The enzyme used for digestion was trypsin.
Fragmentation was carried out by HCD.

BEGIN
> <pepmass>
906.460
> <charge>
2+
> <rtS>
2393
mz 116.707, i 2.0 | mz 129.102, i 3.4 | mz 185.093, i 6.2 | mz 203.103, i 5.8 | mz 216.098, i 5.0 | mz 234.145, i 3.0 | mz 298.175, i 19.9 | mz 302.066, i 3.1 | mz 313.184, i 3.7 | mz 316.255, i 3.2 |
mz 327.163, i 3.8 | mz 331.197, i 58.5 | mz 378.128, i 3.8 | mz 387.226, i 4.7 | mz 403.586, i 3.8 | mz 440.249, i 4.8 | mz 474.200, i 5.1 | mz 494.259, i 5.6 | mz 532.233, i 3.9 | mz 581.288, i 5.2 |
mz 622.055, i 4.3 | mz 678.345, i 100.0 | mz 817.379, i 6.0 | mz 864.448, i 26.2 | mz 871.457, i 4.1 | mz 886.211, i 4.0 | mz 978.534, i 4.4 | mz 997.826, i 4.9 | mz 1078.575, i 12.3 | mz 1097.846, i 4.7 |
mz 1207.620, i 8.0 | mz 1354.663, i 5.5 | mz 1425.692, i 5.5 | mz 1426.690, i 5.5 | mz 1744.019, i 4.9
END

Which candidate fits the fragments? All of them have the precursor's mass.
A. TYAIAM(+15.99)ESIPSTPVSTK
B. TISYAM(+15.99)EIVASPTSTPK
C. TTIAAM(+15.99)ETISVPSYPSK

Candidate C, TTIAAM(+15.99)ETISVPSYPSK. Looking at matched b and y ions, we get 0 for A, 0 for B and 12 for C.

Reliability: almost certain, 99%
Explained peaks:
y(1)-H2O+	129.10
b(2)-H2O+	185.09
b(2)+	203.10
y(2)+	234.15
b(3)-H2O+	298.18
y(3)-H2O+	313.18
y(3)+	331.20
b(4)+	387.23
b(5)-H2O+	440.25
y(4)+	494.26
y(5)+	581.29
y(6)+	678.35
b(8)-H2O+	817.38
y(8)+	864.45
y(10)+	1078.58
y(11)+	1207.62
y(12)+	1354.66
y(13)+	1425.69
y(13)+ 13C	1426.69